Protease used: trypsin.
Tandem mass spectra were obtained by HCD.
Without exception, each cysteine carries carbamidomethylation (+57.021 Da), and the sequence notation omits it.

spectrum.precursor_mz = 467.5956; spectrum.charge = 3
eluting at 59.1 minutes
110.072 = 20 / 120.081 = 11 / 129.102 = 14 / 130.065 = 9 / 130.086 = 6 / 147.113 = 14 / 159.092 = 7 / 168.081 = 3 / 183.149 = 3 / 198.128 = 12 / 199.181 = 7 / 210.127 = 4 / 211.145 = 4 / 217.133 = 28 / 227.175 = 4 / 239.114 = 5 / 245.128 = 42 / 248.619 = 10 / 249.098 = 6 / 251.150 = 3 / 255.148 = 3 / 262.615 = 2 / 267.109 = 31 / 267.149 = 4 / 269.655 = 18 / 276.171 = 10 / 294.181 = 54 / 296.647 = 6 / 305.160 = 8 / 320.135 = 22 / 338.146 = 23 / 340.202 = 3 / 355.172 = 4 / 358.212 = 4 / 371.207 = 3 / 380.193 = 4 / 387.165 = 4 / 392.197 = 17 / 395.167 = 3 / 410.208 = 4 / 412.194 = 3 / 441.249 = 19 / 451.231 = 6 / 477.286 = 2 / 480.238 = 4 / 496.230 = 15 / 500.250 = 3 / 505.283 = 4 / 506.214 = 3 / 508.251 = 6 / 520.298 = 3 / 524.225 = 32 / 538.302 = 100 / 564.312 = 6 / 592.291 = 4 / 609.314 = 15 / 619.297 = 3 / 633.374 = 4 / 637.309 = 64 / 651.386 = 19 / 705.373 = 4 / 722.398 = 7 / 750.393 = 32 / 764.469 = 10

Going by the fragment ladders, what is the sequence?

The uncharged mass of the precursor at m/z 467.5956 (3+) is 1399.765 Da.

y ladder, read from the C-terminal end, beginning with water plus a proton (19.018):
y1 147.113: +128.095 = K
y2 294.181: +147.068 = F
y3 441.249: +147.068 = F
y4 538.302: +97.053 = P
y5 651.386: +113.084 = L/I
y6 764.469: +113.083 = L/I
Taking the last y ion from MH+ leaves 636.30 = a gap of unknown composition

Here is the b series, read from the N-terminus and starting from a proton (1.007):
b2 267.109: +266.102 = a mass that would fit E + H
b3 338.146: +71.037 = A
b4 524.225: +186.079 = W
b5 637.309: +113.084 = L/I
b6 750.393: +113.084 = L/I

That gives <266.102>AWLLLPFFK; these steps do not settle the rest. Read L as L or I.

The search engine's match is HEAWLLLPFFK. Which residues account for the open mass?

266.102 = HE (calculated 266.102)
Whole peptide: calculated 1399.765 Da, measured 1399.765.

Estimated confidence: very strong
Identified fragments: 110.072 [Imm-H], 120.081 [Imm-F], 129.102 [y1-H2O], 130.086 [y1-NH3], 147.113 [y1], 159.092 [Imm-W], 183.149 [int. LP-CO], 199.181 [int. LL-CO], 211.145 [int. LP], 217.133 [int. PF-CO], 227.175 [int. LL], 239.114 [a2], 245.128 [int. PF], 249.098 [b2-H2O], 262.615 [b4^2], 267.109 [b2], 269.655 [y4^2], 276.171 [y2-H2O], 294.181 [y2], 320.135 [b3-H2O], 338.146 [b3], 358.212 [int. LPF], 371.207 [int. AWL], 387.165 [int. EAW], 392.197 [int. PFF], 441.249 [y3], 496.230 [a4], 500.250 [int. EAWL], 505.283 [int. LPFF], 506.214 [b4-H2O], 524.225 [b4], 538.302 [y4], 609.314 [a5], 619.297 [b5-H2O], 637.309 [b5], 651.386 [y5], 722.398 [a6], 750.393 [b6], 764.469 [y6]